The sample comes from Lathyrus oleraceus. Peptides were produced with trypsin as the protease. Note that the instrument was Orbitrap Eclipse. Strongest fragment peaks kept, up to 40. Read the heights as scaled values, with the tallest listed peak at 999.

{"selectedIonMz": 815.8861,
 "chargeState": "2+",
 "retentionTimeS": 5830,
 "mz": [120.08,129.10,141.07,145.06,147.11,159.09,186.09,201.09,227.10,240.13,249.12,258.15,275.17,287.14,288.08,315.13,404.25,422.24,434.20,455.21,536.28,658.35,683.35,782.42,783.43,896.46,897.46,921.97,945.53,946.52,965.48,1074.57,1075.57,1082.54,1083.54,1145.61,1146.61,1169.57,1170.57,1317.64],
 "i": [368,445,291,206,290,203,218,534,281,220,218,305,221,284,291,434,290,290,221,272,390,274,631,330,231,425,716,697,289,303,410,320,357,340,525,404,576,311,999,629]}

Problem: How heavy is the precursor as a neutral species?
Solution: The neutral mass is 1629.758 Da, from (m/z − 1.00728) × 2.

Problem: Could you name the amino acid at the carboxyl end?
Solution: Lysine (K).

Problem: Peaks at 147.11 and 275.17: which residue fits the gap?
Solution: The spacing of 128.06 matches glutamine (Q), whose residue mass is 128.06.

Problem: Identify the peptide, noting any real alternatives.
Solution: GGAEFSWNVFNFQK, high, 99%

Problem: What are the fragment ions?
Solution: 120.08: imm F, 129.10: y1-18, 147.11: y1, 159.09: imm W, 186.09: b3, 258.15: y2-17, 275.17: y2, 287.14: a4, 315.13: b4, 422.24: y3, 536.28: y4, 683.35: y5, 782.42: y6, 896.46: y7, 1082.54: y8, 1169.57: y9

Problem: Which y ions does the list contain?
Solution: y1, y2, y3, y4, y5, y6, y7, y8 and y9.